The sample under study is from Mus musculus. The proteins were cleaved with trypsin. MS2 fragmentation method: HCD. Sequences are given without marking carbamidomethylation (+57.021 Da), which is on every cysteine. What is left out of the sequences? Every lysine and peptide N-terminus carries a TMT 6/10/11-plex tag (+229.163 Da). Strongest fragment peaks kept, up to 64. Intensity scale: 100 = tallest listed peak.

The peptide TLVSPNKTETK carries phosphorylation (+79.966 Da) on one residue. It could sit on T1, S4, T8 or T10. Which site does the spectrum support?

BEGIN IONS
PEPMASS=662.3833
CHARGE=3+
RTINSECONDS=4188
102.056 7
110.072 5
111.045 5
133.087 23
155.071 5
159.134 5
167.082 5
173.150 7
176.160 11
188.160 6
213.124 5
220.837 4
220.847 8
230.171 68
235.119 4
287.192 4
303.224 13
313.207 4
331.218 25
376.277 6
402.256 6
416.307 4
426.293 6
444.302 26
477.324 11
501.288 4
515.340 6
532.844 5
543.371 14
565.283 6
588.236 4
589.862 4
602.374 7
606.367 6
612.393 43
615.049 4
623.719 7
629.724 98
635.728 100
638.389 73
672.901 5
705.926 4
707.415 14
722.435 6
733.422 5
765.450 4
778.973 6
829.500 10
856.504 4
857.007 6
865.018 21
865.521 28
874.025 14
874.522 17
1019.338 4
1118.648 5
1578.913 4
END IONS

It is S4, and not T1, that fits b1 at 331.218, b2 at 444.302 and b3 at 543.371. Placement on S4 fits y5(2+) at 532.844, y7(2+) at 638.389 and y4 at 707.415; placement on T8 does not. Placement on S4 fits y2 at 477.324, y7(2+) at 638.389 and y4 at 707.415; placement on T10 does not. It is on S4, making the peptide TLVS(+79.97)PNKTETK.

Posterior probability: 0.99
Explained peaks: 102.056 -> imm. E, 230.171 -> whole tag, 303.224 -> a1, 331.218 -> b1, 376.277 -> y1, 416.307 -> a2, 426.293 -> b2-18, 444.302 -> b2, 477.324 -> y2, 532.844 -> y5(2+), 543.371 -> b3, 589.862 -> y6(2+), 606.367 -> y3, 612.393 -> b4-98, 629.724 -> precursor-98(3+), 638.389 -> y7(2+), 672.901 -> y8-98(2+), 705.926 -> b9-98(2+), 707.415 -> y4, 722.435 -> y9-98(2+), 778.973 -> y10-98(2+)